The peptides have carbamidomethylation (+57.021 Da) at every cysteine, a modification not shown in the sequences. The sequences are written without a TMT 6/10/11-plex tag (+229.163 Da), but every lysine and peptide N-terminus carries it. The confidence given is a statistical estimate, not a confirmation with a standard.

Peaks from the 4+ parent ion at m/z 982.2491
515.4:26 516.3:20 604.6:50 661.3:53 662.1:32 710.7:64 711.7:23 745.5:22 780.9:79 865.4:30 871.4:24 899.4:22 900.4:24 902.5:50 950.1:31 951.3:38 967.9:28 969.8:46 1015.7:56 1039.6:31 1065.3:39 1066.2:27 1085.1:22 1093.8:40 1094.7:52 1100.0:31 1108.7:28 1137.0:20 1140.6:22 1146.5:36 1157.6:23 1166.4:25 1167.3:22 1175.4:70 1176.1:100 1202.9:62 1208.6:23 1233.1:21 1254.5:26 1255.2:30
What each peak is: 604.6 = y5, 1065.3 = y20^2, 1093.8 = y21^2 +G, 1175.4 = y22^2 +Y, 1254.5 = y24^2 +SA, 515.4 = b3 +VGE, 1039.6 = b9, 950.1 = b18^2, 1100.0 = b21^2 +GLE, 1166.4 = y22-H2O^2, 969.8 = b19-H2O^2, 1108.7 = a10
Sequence: VGEPGQAGNPALVSAYGTGLEGGTTGIQSEFFINTTR
Posterior probability: 60%
Neutral mass: 3924.967 Da

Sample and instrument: The biological material was derived from Homo sapiens. Protease for the digest: trypsin. MS/MS on Orbitrap Fusion Lumos, fragmentation by CID. Fragment tolerance: 0.5 m/z.